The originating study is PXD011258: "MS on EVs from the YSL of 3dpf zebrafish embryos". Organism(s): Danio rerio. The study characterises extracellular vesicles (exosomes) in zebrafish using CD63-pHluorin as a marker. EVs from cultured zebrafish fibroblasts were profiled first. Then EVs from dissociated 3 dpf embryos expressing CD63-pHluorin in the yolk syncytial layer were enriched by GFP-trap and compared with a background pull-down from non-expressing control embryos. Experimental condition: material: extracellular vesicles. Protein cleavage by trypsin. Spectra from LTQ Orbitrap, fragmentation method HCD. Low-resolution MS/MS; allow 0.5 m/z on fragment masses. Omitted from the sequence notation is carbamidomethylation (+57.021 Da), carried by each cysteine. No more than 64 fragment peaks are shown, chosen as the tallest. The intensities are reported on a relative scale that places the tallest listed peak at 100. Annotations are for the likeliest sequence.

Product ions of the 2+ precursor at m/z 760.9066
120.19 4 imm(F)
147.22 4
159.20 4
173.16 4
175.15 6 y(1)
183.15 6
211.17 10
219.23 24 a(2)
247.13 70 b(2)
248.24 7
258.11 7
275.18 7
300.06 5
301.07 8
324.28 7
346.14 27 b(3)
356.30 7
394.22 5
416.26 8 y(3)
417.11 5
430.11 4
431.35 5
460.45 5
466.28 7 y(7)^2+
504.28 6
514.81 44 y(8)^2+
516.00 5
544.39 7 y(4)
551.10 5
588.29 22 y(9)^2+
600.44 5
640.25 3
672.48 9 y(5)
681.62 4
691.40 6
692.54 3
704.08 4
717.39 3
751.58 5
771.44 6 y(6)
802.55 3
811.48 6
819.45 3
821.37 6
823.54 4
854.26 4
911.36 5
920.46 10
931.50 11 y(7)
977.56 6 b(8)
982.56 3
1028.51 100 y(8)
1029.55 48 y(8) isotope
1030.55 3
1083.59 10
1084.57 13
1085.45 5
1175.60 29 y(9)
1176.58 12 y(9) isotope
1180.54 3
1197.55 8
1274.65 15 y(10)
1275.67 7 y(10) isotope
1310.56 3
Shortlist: {"VFVFPCVQQIQR": "confident"}
Monoisotopic mass: 1519.7970 Da; Mass error: +1.1 ppm; Intensity explained: 66%; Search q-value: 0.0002; Measured neutral mass: 1519.799 Da; Order taken from the database: V1-F2, I10-Q11